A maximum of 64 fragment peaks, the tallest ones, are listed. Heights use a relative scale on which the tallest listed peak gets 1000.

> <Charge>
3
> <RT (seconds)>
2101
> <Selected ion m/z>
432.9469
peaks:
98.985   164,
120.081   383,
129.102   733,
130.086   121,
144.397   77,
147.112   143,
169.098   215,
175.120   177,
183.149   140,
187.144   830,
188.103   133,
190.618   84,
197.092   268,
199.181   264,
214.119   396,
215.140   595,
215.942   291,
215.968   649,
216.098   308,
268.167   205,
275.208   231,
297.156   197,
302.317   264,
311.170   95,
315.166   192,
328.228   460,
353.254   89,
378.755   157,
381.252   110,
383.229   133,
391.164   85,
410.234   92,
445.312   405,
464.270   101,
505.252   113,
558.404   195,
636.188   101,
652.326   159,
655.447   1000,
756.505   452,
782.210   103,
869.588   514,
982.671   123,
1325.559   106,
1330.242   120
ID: VNTLITPLGLKK
Certainty: firm
PTMs: none | Theoretical neutral mass: 1295.8177 Da | Mass error: +0.9 ppm | Cleavages seen: 9 of 11 | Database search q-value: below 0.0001 | Protein match: LSU ribosomal protein L23P (QR46_3221, A0A132NRZ2) | Position in protein: 109-120 | Protein's organism: Giardia duodenalis | Precursor neutral mass: 1295.819 Da
Ion assignments:
- 655.45: y6+
- 187.14: internal-TL-CO
- 129.10: y1-H2O+
- 215.14: internal-TL
- 869.59: y8+
- 328.23: y6++
- 756.51: y7+
- 445.31: y4+
- 214.12: b2+
- 216.10: internal-NT
- 197.09: b2-NH3+
- 275.21: y2+
- 268.17: internal-PLG
- 297.16: b3-H2O+
- 558.40: y5+
- 315.17: b3+
- 378.76: y7++
- 147.11: y1+
- 188.10: internal-NT-CO
- 982.67: y9+
- 130.09: y1-NH3+
- 381.25: internal-PLGL
- 410.23: b4-H2O+

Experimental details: Organism of origin: Giardia duodenalis assemblage B. The proteins underwent trypsin digestion. MS instrument: Q Exactive HF | fragmentation: HCD.